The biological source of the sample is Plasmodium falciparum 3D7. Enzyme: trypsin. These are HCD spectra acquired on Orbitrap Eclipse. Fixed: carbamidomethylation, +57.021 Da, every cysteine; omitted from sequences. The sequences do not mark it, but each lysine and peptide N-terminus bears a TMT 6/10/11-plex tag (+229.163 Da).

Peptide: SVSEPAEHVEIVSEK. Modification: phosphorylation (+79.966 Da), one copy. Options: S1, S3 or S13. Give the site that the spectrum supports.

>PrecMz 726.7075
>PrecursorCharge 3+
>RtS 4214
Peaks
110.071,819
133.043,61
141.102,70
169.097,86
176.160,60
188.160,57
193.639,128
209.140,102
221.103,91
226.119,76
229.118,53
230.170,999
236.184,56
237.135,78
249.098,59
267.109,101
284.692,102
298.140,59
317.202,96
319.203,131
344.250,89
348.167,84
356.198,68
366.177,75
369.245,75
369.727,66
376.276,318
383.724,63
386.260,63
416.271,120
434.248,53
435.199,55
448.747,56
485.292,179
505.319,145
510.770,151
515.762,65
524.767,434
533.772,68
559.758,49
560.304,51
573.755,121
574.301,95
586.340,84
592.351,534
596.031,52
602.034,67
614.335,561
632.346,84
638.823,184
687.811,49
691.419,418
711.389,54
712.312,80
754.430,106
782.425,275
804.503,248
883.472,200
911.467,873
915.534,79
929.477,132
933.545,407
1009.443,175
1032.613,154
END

The evidence from b1 at 317.202 and b2 at 416.271 fits S3 and not S1. The site that agrees with y3 at 592.351, y4 at 691.419 and y6 at 933.545 is S3 and not S13. It sits on S3: SVS[+79.9663]EPAEHVEIVSEK.

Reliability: confident, 99%
Fragment annotation: {"376.28": "y1", "505.32": "y2", "592.35": "y3", "691.42": "y4", "804.50": "y5", "933.55": "y6", "1032.61": "y7", "317.20": "b1", "416.27": "b2", "712.31": "b4", "1009.44": "b7", "573.76": "b8(2+)", "687.81": "b10(2+)", "915.53": "y6-H2O", "485.29": "b3-H3PO4", "614.34": "b4-H3PO4", "711.39": "b5-H3PO4", "782.43": "b6-H3PO4", "911.47": "b7-H3PO4", "524.77": "b8-H3PO4(2+)", "574.30": "b9-H3PO4(2+)", "638.82": "b10-H3PO4(2+)", "141.10": "PA-CO internal", "169.10": "PA internal", "209.14": "HV-CO internal", "229.12": "VE internal", "237.14": "HV internal", "249.10": "EH-H2O internal", "267.11": "EH internal", "298.14": "EPA internal", "348.17": "EHV-H2O internal", "366.18": "EHV internal", "435.20": "PAEH internal", "110.07": "imm(H)", "230.17": "cleaved tag"}